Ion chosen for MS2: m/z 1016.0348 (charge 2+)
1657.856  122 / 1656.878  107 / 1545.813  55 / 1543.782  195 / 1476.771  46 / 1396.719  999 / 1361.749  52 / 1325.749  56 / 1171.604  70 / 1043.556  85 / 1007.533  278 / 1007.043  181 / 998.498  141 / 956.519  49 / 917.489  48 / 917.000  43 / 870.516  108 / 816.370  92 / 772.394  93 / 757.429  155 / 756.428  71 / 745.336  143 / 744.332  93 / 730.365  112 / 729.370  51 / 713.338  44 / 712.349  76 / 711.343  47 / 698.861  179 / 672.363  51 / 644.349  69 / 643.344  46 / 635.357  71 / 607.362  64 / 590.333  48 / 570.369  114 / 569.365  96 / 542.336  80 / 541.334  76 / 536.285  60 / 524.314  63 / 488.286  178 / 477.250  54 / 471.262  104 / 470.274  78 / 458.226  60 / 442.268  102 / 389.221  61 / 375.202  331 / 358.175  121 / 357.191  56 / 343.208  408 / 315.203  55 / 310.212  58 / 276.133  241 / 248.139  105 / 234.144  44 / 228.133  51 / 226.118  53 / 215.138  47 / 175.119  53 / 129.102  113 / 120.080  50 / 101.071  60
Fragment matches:
- y1+ +R, 175.119
- y3+ +PA, 343.208
- y6+ +TID, 672.363
- y9+ +GNL, 956.519
- y11+ +QS, 1171.604
- y13+ +PQ, 1396.719
- y13++, 698.861
- y14+ +F, 1543.782
- y14++, 772.394
- y15+ +L, 1656.878
- b2+ +QF, 276.133
- b3+ +V, 375.202
- b4+ +L, 488.286
- b5+ +F, 635.357
- b3-H2O+, 357.191
- b3-NH3+, 358.175
- b4-H2O+, 470.274
- b4-NH3+, 471.262
- a1+, 101.071
- a2+, 248.139
- a5+, 607.362
- LT internal, 215.138
- PQ internal, 226.118
- NL internal, 228.133
- NLTI internal, 442.268
- immonium F, 120.080
Ranking: {"QFVLFPQQSGNLTIDPAR": 0.99}
Mods: none | Calculated mass: 2030.0585 Da | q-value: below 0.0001 | Measured neutral mass: 2030.055 Da | Order taken from the database: Q1-F2, P6-Q7, Q8-S9, G10-L12, T13-D15, P16-A17

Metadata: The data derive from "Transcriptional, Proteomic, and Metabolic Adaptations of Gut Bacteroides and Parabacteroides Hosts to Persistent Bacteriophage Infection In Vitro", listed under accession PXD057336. The digest was prepared with trypsin. The instrument in this experiment was Orbitrap Exploris 480; ions were fragmented by HCD.